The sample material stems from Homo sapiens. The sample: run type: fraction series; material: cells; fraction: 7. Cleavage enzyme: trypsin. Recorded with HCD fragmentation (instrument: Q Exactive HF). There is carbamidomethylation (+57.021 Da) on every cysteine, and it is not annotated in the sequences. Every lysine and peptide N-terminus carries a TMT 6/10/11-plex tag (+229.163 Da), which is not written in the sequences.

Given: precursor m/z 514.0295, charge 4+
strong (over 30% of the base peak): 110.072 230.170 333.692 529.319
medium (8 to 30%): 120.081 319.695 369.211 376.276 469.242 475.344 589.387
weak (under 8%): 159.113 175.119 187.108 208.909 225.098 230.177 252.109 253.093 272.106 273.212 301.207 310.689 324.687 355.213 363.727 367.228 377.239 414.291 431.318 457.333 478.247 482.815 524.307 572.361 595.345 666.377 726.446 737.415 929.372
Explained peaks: 376.276 y1 +K, 475.344 y2 +V, 589.387 y3 +N, 726.446 y4 +H, 363.727 y4++, 301.207 b1 +A, 414.291 b2 +L, 529.319 b3 +D, 666.377 b4 +H, 333.692 b4++, 737.415 b5 +A, 369.211 b5++, 478.247 b7++ +MS, 457.333 y2-H2O, 572.361 y3-NH3, 355.213 y4-NH3++, 324.687 b4-H2O++, 469.242 b7-H2O++, 273.212 a1, 159.113 int. SV-CO, 187.108 int. SV, 225.098 int. DH-CO, 252.109 int. HN, 253.093 int. DH, 110.072 immonium H, 230.170 intact tag
Suggested sequence: ALDHAMSVASDHNVK
Probability correct: 0.99
Mods: only the fixed ones
Monoisotopic mass: 2052.0828 Da
Matched intensity: 84%
Protein: PAX3- and PAX7-binding protein 1 (PAXBP1, Q9Y5B6)
Taxon: Homo sapiens
Measured neutral mass: 2052.089 Da
Residues whose order the peaks leave open: M6-S7, V8-D11